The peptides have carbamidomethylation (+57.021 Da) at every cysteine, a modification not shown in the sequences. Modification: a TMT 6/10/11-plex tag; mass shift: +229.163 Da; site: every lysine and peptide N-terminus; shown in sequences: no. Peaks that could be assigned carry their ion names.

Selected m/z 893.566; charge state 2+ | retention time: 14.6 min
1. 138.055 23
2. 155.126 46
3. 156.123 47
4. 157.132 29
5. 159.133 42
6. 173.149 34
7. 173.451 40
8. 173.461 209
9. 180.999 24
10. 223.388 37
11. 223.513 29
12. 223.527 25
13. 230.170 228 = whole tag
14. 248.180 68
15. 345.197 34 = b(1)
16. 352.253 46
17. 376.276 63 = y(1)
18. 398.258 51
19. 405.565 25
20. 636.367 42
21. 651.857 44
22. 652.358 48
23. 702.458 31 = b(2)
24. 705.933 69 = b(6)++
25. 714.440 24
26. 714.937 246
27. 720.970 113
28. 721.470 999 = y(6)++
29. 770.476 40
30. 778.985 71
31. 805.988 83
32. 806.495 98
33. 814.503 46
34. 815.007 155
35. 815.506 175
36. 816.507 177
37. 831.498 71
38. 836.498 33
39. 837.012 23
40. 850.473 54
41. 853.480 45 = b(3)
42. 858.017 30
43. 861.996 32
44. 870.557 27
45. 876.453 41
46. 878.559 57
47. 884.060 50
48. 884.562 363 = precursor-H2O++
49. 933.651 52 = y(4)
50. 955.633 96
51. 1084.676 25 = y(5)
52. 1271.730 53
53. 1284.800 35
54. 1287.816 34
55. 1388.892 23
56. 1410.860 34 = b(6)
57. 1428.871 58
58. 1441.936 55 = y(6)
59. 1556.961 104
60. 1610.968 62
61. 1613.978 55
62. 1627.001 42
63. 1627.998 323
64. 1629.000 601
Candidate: DKESLKK and a sodium ion in place of a proton (+21.982 Da), position not fixed by the fragments
Match confidence: 85%
Other contenders: none
Protein match: Outer dense fiber protein 2 (ODF2, Q5BJF6)

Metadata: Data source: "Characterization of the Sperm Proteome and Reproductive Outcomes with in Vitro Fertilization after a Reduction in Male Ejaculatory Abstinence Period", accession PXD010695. The sample derives from Homo sapiens. The sample: material: sperm from semen; clinical group: normal. The enzyme used for digestion was trypsin. MS instrument: Orbitrap Fusion | fragmentation: HCD.